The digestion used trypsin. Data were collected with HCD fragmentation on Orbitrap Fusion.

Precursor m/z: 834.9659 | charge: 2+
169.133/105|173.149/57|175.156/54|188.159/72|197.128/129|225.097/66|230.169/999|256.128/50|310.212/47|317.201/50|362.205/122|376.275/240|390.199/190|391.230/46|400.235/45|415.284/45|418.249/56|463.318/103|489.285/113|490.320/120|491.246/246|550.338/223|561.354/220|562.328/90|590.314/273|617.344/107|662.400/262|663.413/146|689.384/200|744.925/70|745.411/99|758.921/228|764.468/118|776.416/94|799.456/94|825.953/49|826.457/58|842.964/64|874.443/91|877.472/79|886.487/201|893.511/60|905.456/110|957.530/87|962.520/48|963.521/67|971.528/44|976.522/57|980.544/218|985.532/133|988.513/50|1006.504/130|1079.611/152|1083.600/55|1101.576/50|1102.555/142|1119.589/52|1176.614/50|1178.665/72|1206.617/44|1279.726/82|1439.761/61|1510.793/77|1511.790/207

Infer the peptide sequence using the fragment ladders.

The precursor at m/z 834.9659, charge 2+, has a neutral mass of 1667.917 Da.

Take water plus a proton (19.018) as the start and read the y series from the C-terminus:
y1 376.275: +357.257 = K(+229.16)
y3 550.338: +174.063 = maybe S + S
y5 764.468: +214.130 = perhaps L/I + T (order unknown)
y6 893.511: +129.043 = E
y7 980.544: +87.033 = S
y8 1079.611: +99.067 = V
y10 1279.726: +200.115 = perhaps L/I + S, or T + V (order unknown)
Gap between the last y ion and the whole peptide (MH+): 389.20 = C(+57.02) with the terminal +229.16

Stepping through the b ions from the N-terminus, beginning from a proton (1.007):
b1 390.199: +389.192 = C(+57.02) with the terminal +229.16
b2 491.246: +101.047 = T
b3 590.314: +99.068 = V
b4 689.384: +99.070 = V
b5 776.416: +87.032 = S
b6 905.456: +129.040 = E
b7 1006.504: +101.048 = T
b8 1119.589: +113.085 = L/I
b9 1206.617: +87.028 = S
The gap from the last b ion to the whole peptide (MH+, less water) is 444.30, which corresponds to perhaps K(+229.16) + S (order unknown)

The complement of y 376.275 lies 87.04 from b 1206.617: S

Record: peptide (+229.16)-C(+57.02)TVVSETISSK(+229.16), matched; mass 1667.917 Da, calculated. Telling L from I takes more than these masses.

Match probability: 99%
Peaks accounted for:
tag ion 230.169
a1 362.205
y1 376.275
b1 390.199
b2 491.246
y3 550.338
b3 590.314
b4 689.384
y5 764.468
b5 776.416
p-H2O^2 825.953
p-NH3^2 826.457
y6 893.511
b6 905.456
y7-NH3 963.521
y7 980.544
b7 1006.504
y8 1079.611
b8-H2O 1101.576
b8 1119.589
b9 1206.617
y10 1279.726